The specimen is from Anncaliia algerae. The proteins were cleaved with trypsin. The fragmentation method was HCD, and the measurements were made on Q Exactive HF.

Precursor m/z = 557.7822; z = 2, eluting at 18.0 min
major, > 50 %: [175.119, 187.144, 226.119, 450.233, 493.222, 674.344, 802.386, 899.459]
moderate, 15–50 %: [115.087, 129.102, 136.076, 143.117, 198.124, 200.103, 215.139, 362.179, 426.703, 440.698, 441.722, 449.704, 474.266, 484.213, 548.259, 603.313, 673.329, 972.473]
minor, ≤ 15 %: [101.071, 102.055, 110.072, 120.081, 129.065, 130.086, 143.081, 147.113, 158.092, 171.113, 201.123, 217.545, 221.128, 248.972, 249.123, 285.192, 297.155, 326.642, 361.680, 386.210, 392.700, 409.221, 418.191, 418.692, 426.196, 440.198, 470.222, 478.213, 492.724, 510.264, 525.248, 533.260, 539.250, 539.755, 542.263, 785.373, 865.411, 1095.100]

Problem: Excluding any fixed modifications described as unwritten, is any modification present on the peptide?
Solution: The answer is no.

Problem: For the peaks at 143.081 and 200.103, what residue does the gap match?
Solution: The gap equals 57.022 and corresponds to glycine (G), which has a residue mass of 57.021.

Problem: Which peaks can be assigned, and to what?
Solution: 175.119 y1, 409.221 y3, 510.264 y4, 673.329 y5, 802.386 y6, 972.473 y8, 143.081 b2, 200.103 b3, 158.092 y1-17, 115.087 a2, 102.055 imm E, 136.076 imm Y

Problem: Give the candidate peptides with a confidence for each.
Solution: {"AAGLEYTYAR": "99%"}

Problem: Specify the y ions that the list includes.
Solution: y1, y3, y4, y5, y6 and y8.